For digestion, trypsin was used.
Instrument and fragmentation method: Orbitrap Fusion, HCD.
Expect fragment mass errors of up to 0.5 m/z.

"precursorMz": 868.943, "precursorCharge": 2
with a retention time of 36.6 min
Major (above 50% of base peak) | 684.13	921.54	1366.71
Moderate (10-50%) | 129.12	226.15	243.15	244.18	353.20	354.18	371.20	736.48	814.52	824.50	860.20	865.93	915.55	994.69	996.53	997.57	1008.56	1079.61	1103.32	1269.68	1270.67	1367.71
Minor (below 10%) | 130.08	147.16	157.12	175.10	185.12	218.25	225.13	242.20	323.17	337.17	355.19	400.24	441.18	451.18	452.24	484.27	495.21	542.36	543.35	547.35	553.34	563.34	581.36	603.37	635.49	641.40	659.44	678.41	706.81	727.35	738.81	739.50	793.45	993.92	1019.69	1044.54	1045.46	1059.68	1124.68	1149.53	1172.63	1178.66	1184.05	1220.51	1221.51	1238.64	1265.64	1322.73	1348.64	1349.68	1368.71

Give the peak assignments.
y1 +K at 147.16, y2 +A at 218.25, y5 +SEL at 547.35, y8 +PGI at 814.52, y9 +T at 915.55, y10 +E at 1044.54, y12 +PQ at 1269.68, y12 2+ at 635.49, y13 +P at 1366.71, y13 2+ at 684.13, b2 +QN at 243.15, b3 +Q at 371.20, y1-H2O at 129.12, y13-H2O at 1348.64, b2-H2O at 225.13, b2-NH3 at 226.15, b3-H2O at 353.20, b3-NH3 at 354.18, b4-NH3 at 451.18, prec-H2O 2+ at 860.20, b3-NH3 isotope at 355.19, y10 isotope at 1045.46, y12 isotope at 1270.67, y13 isotope at 1367.71

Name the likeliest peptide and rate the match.
QNQPPQETPGISELAK, 99%

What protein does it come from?
Dystonin (Dst, Q91ZU6), residues 3166 to 3181.

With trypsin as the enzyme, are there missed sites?
Missed cleavages: none.